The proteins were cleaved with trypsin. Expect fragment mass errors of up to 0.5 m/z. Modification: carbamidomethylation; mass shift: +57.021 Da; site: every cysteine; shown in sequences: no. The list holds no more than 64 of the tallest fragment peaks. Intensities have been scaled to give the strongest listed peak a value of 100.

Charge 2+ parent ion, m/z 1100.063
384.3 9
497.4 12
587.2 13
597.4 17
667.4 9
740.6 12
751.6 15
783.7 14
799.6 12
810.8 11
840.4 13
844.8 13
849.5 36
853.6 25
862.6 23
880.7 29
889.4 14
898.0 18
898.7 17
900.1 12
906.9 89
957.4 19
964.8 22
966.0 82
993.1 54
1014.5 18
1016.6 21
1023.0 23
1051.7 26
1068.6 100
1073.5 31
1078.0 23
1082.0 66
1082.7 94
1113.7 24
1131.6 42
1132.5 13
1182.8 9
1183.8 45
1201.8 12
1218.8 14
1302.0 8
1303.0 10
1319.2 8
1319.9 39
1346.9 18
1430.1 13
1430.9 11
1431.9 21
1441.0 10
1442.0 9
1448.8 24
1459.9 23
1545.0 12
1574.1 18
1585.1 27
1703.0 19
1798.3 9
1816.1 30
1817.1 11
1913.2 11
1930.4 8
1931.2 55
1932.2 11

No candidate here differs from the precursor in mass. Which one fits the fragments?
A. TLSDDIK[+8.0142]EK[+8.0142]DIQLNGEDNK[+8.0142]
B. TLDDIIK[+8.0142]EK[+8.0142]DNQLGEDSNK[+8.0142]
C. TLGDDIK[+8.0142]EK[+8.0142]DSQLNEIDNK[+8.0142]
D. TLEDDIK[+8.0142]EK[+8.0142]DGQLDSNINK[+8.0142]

Answer: C, TLGDDIK[+8.0142]EK[+8.0142]DSQLNEIDNK[+8.0142]. Ion types: b and y; matched: 6 for A, 7 for B, 26 for C and 5 for D.

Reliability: 99%
Annotated peaks: y3 = 384.3; y4 = 497.4; b6-H2O = 597.4; y6 = 740.6; b7 = 751.6; y14²⁺ = 849.5; y7 = 853.6; b8-H2O = 862.6; b8 = 880.7; y15²⁺ = 906.9; y16²⁺ or y8-NH3 = 964.8; b17²⁺ = 966.0; y17²⁺ = 993.1; b9 = 1016.6; y9-NH3 = 1051.7; y9 = 1068.6; b10-H2O = 1113.7; b10 = 1131.6; b10 isotope = 1132.5; y10 = 1183.8; b11-NH3 = 1201.8; b11 = 1218.8; y11-H2O = 1302.0; y11 = 1319.9; b12 = 1346.9; y12-NH3 or a13 = 1431.9; y12 = 1448.8; b13 = 1459.9; b14 = 1574.1; y13 = 1585.1; b15 = 1703.0; b16 = 1816.1; b16 isotope = 1817.1; b17-H2O = 1913.2; b17 = 1931.2; b17 isotope = 1932.2